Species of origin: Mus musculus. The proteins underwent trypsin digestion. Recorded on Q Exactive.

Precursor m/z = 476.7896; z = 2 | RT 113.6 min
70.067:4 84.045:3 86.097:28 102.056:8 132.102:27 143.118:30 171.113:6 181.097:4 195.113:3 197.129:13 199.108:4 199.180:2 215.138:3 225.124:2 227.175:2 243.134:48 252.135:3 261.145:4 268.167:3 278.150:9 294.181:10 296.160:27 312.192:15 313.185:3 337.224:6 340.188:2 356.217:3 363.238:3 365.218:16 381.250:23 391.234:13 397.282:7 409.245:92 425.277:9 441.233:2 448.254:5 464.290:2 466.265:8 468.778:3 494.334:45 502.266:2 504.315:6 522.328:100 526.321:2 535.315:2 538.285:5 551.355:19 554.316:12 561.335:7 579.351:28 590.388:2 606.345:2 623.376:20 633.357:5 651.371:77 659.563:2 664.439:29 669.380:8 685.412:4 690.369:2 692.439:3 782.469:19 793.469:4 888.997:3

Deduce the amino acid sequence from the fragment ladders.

Precursor (2+) at m/z 476.7896: neutral mass 951.565 Da.

The y ladder begins at 19.018 (water plus a proton) and is read from the C-terminus:
y1 132.102: +113.084 = L/I
y2 261.145: +129.043 = E
y 685.412: +424.267 = unidentified residues
y 782.469: +97.057 = P
Intact peptide (MH+) less the final y ion: 170.10 = tentatively A + V, or G + L/I, order unknown

The b series goes from the N-terminus, and its starting value is a proton (1.007):
b2 171.113: +170.106 = tentatively A + V, or G + L/I, order unknown
b3 268.167: +97.054 = P
b4 365.218: +97.051 = P
b5 466.265: +101.047 = T
b6 579.351: +113.086 = L/I
b7 692.439: +113.088 = L/I
Between the last b ion and the whole peptide (MH+ - H2O): 242.12 = tentatively E + L/I, or K + N, order unknown

Putting the steps together: <170.106>PPTLLEL. This is not a full sequence. L stands for leucine or isoleucine, which have the same mass.

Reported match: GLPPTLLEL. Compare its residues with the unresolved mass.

170.106 = GL (calculated 170.106)
Calculated mass 951.564 Da; observed 951.565 Da.

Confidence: confident, 99%
Assigned peaks: [(70.067, "P immonium"), (84.045, "E-H2O immonium"), (86.097, "L/I immonium"), (102.056, "E immonium"), (132.102, "y1"), (143.118, "a2"), (171.113, "b2"), (243.134, "y2-H2O"), (261.145, "y2"), (268.167, "b3"), (278.150, "PPT-H2O internal"), (294.181, "PTL-H2O internal"), (296.160, "PPT internal"), (312.192, "PTL internal"), (337.224, "a4"), (356.217, "y3-H2O"), (365.218, "b4"), (409.245, "LPPT internal"), (425.277, "PTLL internal"), (448.254, "b5-H2O"), (466.265, "b5"), (522.328, "PPTLL internal"), (551.355, "a6"), (554.316, "PTLLE internal"), (561.335, "b6-H2O"), (579.351, "b6"), (651.371, "PPTLLE internal"), (664.439, "a7"), (685.412, "y6"), (692.439, "b7"), (782.469, "y7")]